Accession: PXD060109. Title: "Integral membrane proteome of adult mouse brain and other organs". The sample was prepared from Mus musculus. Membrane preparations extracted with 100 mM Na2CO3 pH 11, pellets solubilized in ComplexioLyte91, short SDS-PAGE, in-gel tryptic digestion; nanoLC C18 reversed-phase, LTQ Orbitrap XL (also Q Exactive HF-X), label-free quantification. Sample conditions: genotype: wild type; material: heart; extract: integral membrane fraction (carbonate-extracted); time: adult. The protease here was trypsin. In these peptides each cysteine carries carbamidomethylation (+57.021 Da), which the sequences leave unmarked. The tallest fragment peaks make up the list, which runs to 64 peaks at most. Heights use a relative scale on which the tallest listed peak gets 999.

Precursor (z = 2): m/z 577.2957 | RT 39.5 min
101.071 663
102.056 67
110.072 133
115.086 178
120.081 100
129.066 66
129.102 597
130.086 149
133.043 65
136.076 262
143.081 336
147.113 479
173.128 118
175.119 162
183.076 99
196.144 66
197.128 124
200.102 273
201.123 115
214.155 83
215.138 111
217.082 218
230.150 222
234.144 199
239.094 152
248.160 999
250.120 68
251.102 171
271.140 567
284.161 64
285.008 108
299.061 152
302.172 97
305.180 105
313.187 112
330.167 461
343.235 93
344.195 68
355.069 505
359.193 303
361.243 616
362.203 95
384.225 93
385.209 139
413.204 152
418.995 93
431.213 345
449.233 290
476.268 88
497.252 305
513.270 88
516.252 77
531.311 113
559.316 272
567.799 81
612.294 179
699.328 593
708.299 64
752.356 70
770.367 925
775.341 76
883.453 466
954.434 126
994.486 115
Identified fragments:
* 147.11 = y_1
* 234.14 = y_2
* 362.20 = y_3
* 449.23 = y_4
* 612.29 = y_5
* 699.33 = y_6
* 770.37 = y_7
* 883.45 = y_8
* 143.08 = b_2
* 271.14 = b_3
* 384.23 = b_4
* 129.10 = y_1-H2O
* 130.09 = y_1-NH3
* 344.20 = y_3-H2O
* 752.36 = y_7-H2O
* 994.49 = y_9-NH3
* 497.25 = y_9-H2O^2+
* 115.09 = a_2
* 313.19 = int AQL
* 101.07 = Q immonium
* 136.08 = Y immonium
Suggested sequence: AAQLASYSQSK
Confidence: very high
Competing matches: none close
Mods: none; Mass error: -0.6 ppm; Share of listed intensity explained: 47%; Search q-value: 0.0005; Protein's organism: Mus musculus; Observed mass: 1152.577 Da; Peptide ends: one end was not made by the enzyme; Order not shown by the fragments: none